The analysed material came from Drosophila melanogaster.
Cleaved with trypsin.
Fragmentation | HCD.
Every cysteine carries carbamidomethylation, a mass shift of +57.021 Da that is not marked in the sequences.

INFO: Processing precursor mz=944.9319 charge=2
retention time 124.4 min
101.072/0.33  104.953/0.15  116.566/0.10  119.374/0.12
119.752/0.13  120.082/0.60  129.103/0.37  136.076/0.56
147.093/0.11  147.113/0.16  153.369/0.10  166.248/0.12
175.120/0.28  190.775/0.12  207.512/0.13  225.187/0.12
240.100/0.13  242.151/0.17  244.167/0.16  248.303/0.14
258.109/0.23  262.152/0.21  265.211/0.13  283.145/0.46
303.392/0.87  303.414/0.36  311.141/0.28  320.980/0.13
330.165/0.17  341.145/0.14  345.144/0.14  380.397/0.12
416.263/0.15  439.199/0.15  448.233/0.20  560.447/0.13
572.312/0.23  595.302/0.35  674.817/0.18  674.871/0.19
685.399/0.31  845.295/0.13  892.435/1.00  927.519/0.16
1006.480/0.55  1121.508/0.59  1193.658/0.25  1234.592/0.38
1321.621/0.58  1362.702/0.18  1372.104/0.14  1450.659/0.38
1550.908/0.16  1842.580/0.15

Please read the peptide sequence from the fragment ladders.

With a charge of 2+, the precursor at m/z 944.9319 amounts to 1887.849 Da as a neutral molecule.

y ladder as read from the C-terminus, with water plus a proton (19.018) as the base:
y1 175.120: +156.102 = R
y2 262.152: +87.032 = S
y3 448.233: +186.081 = W
y4 595.302: +147.069 = F
y? 892.435: +297.133 = an unassigned stretch
y? 1006.480: +114.045 = N
y? 1121.508: +115.028 = D
y? 1234.592: +113.084 = L/I
y? 1321.621: +87.029 = S
y? 1450.659: +129.038 = E
Step from the final y ion to the whole peptide (MH+): 438.20 = an unassigned stretch

Stepping through the b ions from the N-terminus, beginning from a proton (1.007):
b2 311.141: +310.134 = perhaps F + Y (order unknown)
b3 439.199: +128.058 = Q

These singly charged ions give only part of the sequence: <gap 310.134>QESLDN<gap 297.133>FWSR. Read L as L or I.

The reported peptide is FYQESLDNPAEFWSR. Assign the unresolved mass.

Gap 310.134 -> FY (310.132)
Gap 297.133 -> PAE (297.132)
Peptide mass: 1887.843 Da (calculated).

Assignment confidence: almost certain
Peak assignments: 175.120 (y1), 262.152 (y2), 448.233 (y3), 595.302 (y4), 892.435 (y7), 1006.480 (y8), 1121.508 (y9), 1234.592 (y10), 1321.621 (y11), 1450.659 (y12), 311.141 (b2), 439.199 (b3), 283.145 (a2), 240.100 (int. QE-18), 258.109 (int. QE), 330.165 (int. ESL), 345.144 (int. QES), 101.072 (imm Q), 120.082 (imm F), 136.076 (imm Y)